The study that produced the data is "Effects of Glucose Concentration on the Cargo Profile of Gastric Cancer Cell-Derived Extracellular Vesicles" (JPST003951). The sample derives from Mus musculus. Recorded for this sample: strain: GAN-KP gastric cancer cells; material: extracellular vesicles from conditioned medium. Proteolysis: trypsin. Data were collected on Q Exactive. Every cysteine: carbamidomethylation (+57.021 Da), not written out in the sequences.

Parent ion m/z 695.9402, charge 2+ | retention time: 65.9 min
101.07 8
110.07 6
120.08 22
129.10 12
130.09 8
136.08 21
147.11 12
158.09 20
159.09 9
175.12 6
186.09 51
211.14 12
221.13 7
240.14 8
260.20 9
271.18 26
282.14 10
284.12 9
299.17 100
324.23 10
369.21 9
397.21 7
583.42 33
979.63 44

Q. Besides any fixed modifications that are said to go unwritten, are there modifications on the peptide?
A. Modifications to report: none.

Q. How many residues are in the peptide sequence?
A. The peptide is 13 residues long.

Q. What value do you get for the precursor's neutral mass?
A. The value is 1389.866 Da, the product of (m/z − 1.00728) and 2.

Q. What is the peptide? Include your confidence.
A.
1. NALLPEGIPLLLK | high

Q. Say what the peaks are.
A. y(1)-H2O (129.10) | y(1)-NH3 (130.09) | y(1) (147.11) | a(2) (158.09) | b(2) (186.09) | LP internal (211.14) | y(2) (260.20) | a(3) (271.18) | b(3)-NH3 (282.14) | PEG internal (284.12) | b(3) (299.17) | LLP internal (324.23) | LPEG internal (397.21) | y(5) (583.42) | y(9) (979.63)

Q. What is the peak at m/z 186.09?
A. The signal at m/z 186.09 corresponds to b(2), namely the first 2 residues (NA), charge 1+.

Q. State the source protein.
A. Microsomal triglyceride transfer protein large subunit (Mttp, O08601), residues 479 to 491.

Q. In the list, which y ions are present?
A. y1, y2, y5 and y9.